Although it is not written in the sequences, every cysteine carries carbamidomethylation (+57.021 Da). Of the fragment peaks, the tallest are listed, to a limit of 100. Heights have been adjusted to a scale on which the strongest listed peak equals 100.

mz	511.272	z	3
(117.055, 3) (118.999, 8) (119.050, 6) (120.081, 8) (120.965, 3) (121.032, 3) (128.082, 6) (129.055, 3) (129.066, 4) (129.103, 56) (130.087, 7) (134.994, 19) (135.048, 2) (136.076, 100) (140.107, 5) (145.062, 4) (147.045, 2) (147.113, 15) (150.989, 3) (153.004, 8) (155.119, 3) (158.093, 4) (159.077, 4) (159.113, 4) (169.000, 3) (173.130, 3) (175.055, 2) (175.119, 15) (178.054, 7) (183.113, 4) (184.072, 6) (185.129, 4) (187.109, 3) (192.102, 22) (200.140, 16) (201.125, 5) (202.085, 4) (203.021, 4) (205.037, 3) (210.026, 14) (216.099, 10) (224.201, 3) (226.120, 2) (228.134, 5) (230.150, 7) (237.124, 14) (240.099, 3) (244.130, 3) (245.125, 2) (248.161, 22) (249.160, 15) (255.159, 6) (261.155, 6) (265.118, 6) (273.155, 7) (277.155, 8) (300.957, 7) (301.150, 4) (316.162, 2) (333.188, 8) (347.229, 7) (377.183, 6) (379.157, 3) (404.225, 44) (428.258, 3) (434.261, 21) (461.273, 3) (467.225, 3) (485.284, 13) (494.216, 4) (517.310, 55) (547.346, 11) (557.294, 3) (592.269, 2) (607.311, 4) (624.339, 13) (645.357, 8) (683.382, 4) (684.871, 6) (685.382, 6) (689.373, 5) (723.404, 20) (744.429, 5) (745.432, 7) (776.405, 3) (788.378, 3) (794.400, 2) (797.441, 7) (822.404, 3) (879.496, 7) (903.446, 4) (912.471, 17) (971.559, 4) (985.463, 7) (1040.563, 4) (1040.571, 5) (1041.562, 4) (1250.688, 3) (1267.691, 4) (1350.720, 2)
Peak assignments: 136.076 imm(Y), 129.103 y(1)-H2O, 248.161 y(2), 434.261 y(4), 912.471 y(8), 147.113 y(1), 237.124 a(2), 547.346 y(5), 130.087 y(1)-NH3, 230.150 y(2)-H2O, 985.463 b(8), 797.441 y(7), 347.229 y(3), 684.871 y(12)²⁺, 265.118 b(2), 1267.691 y(11), 1041.562 y(9) iso1, 1040.563 y(9), 822.404 b(7), 379.157 b(3), 794.400 a(7), 1350.720 y(12)-H2O
Candidates, best first:
#1 YTNLKDSYLSVTK [99%]
Mods: none; Elemental formula: C69H110N16O23; Calculated mass: 1530.7930 Da; Bond coverage: 12 of 12; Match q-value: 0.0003; Measured neutral mass: 1530.794 Da

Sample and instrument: Species listed for the study: Chlamydomonas reinhardtii and Saccharomyces cerevisiae. Sample conditions: material: cell lysate; medium: full medium with 2% glucose; extract: GFP-Trap co-immunoprecipitation, on-bead tryptic digest. For digestion, trypsin was used. Instrument = Q Exactive HF. Multiply charged fragments may be listed at their singly charged m/z, since the data were charge-deconvoluted.